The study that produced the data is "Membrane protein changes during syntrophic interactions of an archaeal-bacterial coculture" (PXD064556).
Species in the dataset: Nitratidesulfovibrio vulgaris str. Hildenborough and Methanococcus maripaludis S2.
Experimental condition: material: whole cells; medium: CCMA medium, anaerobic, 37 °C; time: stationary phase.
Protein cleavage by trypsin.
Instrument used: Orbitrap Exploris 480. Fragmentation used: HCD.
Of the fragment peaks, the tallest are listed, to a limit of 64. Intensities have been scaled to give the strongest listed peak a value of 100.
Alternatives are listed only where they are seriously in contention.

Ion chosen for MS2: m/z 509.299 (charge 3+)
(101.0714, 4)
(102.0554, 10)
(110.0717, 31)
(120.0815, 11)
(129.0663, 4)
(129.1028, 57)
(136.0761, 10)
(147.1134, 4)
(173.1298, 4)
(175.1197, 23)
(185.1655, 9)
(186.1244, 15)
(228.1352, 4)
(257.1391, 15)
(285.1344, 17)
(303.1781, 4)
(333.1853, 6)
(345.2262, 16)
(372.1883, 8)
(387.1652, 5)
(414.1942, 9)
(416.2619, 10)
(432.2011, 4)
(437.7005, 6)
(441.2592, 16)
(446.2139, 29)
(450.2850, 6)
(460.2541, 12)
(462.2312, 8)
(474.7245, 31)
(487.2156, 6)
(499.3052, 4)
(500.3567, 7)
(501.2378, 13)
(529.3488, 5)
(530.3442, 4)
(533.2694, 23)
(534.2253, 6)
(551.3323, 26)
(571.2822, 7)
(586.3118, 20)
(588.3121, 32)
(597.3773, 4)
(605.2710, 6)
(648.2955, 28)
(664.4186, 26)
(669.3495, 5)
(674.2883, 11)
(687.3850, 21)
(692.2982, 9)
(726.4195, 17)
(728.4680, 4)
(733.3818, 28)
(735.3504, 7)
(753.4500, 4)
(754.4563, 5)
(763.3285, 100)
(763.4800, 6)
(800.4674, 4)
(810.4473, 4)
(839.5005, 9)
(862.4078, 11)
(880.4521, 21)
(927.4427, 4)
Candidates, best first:
- LKNLGAEIVQDGLR | near certain
PTMs: none | Theoretical neutral mass: 1524.8624 Da | Share of listed intensity explained: 18% | Backbone bonds with an ion: 7 of 13 | Source protein: Flavodoxin (DVU_2680, P00323) | Taxon: Nitratidesulfovibrio vulgaris
Matched peaks: imm Q = 101.0714, imm E = 102.0554, y1+ = 175.1197, y3+ = 345.2262, y4+ = 460.2541, y5-NH3+ = 571.2822, y5+ = 588.3121, b6+ = 597.3773, y6+ = 687.3850, b7+ = 726.4195, y7+ = 800.4674, b8+ = 839.5005
Apparently also in the isolation window: RDDFASAVLTFKR, charge 3, m/z 509.28; its peaks: b3+ = 387.1652, y3+ = 450.2850, y4+ = 551.3323, b5+ = 605.2710, y5+ = 664.4186, b8+ = 862.4078